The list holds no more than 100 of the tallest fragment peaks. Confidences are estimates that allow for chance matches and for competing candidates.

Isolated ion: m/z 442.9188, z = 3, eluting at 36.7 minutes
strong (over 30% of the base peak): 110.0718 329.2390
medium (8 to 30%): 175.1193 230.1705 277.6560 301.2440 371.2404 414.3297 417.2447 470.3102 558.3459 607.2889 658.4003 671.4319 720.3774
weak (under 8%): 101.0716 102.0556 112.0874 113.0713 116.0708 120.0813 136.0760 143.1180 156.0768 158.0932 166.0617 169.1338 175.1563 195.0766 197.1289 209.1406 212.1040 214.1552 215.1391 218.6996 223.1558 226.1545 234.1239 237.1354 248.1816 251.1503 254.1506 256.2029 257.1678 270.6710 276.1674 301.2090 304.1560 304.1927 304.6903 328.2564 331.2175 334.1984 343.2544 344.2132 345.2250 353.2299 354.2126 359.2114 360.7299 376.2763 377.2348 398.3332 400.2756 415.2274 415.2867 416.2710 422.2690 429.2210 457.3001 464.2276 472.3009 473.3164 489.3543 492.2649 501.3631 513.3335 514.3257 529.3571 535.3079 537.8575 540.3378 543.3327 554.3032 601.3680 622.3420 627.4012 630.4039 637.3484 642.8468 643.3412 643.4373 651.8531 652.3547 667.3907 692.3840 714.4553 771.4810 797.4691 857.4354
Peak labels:
* 110.0718 = immonium H
* 112.0874 = immonium R-17
* 120.0813 = immonium F
* 158.0932 = y1-17
* 175.1193 = y1
* 230.1705 = intact tag
* 353.2299 = y3-18
* 354.2126 = y3-17
* 360.7299 = y6^2
* 371.2404 = y3
* 377.2348 = b1
* 429.2210 = b5^2
* 470.3102 = y4
* 492.2649 = b2
* 607.2889 = b3
* 692.3840 = a4
* 720.3774 = b4
* 857.4354 = b5
What it could be: {"[TMT6plex]-FN[Deamidated]DIHVPVR": "98%"}
Modified residues: a TMT 6/10/11-plex tag on the N-terminus and deamidation on N2
Explained intensity: 35%
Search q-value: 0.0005
Protein: Sister chromatid cohesion protein PDS5 homolog A (Pds5a, A4L9P7)
Protein's organism: Rattus norvegicus
Measured neutral mass: 1325.735 Da
Residues whose order the peaks leave open: P7-V8

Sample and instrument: organism=Rattus norvegicus. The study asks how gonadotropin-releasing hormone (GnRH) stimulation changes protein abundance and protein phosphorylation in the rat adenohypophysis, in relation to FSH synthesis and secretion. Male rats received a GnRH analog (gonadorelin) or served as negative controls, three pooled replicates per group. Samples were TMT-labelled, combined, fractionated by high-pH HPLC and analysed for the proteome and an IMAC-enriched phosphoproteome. Sample details: material: adenohypophysis; multiplexed conditions: negative control and GnRH (gonadorelin) treated. The proteins had been digested by trypsin. Measured on Q Exactive HF (HCD).